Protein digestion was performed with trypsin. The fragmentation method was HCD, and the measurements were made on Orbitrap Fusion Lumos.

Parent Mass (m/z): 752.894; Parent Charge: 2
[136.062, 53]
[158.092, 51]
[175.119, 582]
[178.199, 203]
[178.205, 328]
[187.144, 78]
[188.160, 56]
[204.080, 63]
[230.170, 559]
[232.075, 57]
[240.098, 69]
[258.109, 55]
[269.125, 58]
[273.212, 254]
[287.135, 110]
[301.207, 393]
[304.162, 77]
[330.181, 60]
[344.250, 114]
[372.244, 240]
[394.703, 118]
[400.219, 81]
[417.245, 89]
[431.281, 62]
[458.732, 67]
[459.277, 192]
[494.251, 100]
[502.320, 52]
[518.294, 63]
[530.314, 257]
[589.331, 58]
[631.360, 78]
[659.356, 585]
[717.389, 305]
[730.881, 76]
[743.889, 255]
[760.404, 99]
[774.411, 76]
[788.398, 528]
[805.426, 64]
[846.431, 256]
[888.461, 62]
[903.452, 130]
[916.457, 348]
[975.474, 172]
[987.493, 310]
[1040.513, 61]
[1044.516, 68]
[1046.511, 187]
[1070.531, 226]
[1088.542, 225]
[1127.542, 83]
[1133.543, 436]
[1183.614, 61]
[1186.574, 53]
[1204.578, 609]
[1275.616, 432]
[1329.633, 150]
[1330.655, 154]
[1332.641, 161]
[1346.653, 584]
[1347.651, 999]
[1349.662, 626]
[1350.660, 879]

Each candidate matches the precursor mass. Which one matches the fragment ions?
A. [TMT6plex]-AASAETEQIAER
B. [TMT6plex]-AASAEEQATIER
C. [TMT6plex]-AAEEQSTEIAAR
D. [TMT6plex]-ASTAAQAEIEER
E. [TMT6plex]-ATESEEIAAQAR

[TMT6plex]-AASAEEQATIER, choice B.

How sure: 99%
Interpreted peaks: y1-NH3 at 158.092 | y1 at 175.119 | whole tag at 230.170 | internal EQ-H2O at 240.098 | internal EQ at 258.109 | a1 at 273.212 | y2-NH3 at 287.135 | b1 at 301.207 | y2 at 304.162 | a2 at 344.250 | b2 at 372.244 | y3-NH3 at 400.219 | y3 at 417.245 | a3 at 431.281 | b3 at 459.277 | a4 at 502.320 | y4 at 518.294 | b4 at 530.314 | y5 at 589.331 | a5 at 631.360 | b5 at 659.356 | y6 at 717.389 | precursor-H2O^2+ at 743.889 | a6 at 760.404 | b6 at 788.398 | y7 at 846.431 | a7 at 888.461 | b7 at 916.457 | y8 at 975.474 | b8 at 987.493 | y9 at 1046.511 | b9-H2O at 1070.531 | b9 at 1088.542 | y10 at 1133.543 | b10-H2O at 1183.614 | y11-H2O at 1186.574 | y11 at 1204.578